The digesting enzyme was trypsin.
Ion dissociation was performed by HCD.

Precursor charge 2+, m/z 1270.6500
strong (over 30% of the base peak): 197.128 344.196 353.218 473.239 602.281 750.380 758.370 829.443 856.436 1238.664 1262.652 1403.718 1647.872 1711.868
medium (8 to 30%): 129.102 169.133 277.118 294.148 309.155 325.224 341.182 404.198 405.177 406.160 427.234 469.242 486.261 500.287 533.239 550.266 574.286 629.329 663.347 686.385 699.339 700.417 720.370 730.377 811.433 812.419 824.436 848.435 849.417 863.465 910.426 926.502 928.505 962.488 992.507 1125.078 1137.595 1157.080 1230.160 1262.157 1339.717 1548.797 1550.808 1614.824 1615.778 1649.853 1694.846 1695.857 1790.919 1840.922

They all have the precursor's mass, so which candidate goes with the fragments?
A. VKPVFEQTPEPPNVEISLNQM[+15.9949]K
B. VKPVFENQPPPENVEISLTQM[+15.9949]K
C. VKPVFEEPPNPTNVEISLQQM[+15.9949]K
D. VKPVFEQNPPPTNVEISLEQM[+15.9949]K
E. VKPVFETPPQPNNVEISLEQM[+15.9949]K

Candidate C: VKPVFEEPPNPTNVEISLQQM[+15.9949]K. The b and y ions that match come to 4 for A, 4 for B, 18 for C, 4 for D and 4 for E.

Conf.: 0.90
Annotation: y15+ = 1711.868; int. PVFEE = 602.281; b7+ = 829.443; y15-CH4SO+ = 1647.872; parent-CH4SO++ = 1238.664; y15++ = 856.436; int. PVFE = 473.239; y6+ = 750.380; int. PV = 197.128; y12+ = 1403.718; int. PVF = 344.196; parent-NH3++ iso1 = 1262.652; y1-H2O+ = 129.102; b10+ = 1137.595; int. PV-CO = 169.133; y20++ = 1157.080; int. FEE = 406.160; y2-NH3+ = 277.118; y15-CH4SO++ = 824.436; y6-CH4SO+ = 686.385; y15-NH3+ iso1 = 1695.857; b7-NH3+ = 812.419; parent-NH3++ = 1262.157; y14+ = 1614.824; y12-CH4SO+ = 1339.717; y8+ = 992.507; y2+ = 294.148; int. PPN = 309.155; y4+ = 550.266; y7+ = 863.465; int. PVFEEP = 699.339; y8-CH4SO+ = 928.505; y5+ = 663.347; b16+ = 1790.919; y3-H2O+ = 404.198; y15-NH3+ = 1694.846; y14-CH4SO+ = 1550.808; b8+ = 926.502; y20-CH4SO++ = 1125.078; b14+ = 1548.797; y16+ = 1840.922; y3-NH3+ = 405.177; y4-NH3+ = 533.239; b7-H2O+ = 811.433; b3+ = 325.224